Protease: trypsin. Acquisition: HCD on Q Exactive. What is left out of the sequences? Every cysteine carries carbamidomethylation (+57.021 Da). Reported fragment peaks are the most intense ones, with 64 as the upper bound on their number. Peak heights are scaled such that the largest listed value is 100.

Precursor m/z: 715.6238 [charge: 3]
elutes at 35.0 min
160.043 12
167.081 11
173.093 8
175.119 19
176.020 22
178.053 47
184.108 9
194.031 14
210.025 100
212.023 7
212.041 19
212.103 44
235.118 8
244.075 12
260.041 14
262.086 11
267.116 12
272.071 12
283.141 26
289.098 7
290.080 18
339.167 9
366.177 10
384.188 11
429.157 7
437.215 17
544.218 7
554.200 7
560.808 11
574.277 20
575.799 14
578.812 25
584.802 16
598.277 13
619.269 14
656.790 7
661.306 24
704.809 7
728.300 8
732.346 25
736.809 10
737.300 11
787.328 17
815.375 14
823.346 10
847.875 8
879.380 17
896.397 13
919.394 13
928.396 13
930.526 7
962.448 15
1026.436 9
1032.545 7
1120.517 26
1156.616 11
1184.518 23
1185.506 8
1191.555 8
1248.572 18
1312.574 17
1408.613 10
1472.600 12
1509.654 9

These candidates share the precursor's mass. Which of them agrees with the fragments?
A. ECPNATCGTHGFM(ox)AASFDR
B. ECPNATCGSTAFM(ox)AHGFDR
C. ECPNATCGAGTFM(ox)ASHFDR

Answer: C (ECPNATCGAGTFM(ox)ASHFDR). Matched fragment ions of the b and y series: 9 for A, 9 for B and 14 for C.

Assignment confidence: very strong, 99%
Identified fragments: 175.12 y1, 262.09 a2, 272.07 b2-H2O, 283.14 internal PNA, 289.10 internal CGA, 290.08 b2, 384.19 internal PNAT, 437.22 y3, 544.22 internal PNATC, 554.20 b5-H2O, 574.28 y4, 619.27 y11-H2O^2, 656.79 y12^2, 661.31 y5, 704.81 y13-CH4SO^2, 728.30 y13-NH3^2, 732.35 y6, 736.81 y13^2, 787.33 y14^2, 815.38 y7-CH4SO, 879.38 y7, 896.40 y17-CH4SO^2, 919.39 y17-H2O^2, 928.40 y17^2, 962.45 y8-CH4SO, 1120.52 y10-CH4SO, 1184.52 y10, 1191.56 y11-CH4SO, 1248.57 y12-CH4SO, 1312.57 y12, 1408.61 y13-CH4SO, 1472.60 y13, 1509.65 y14-CH4SO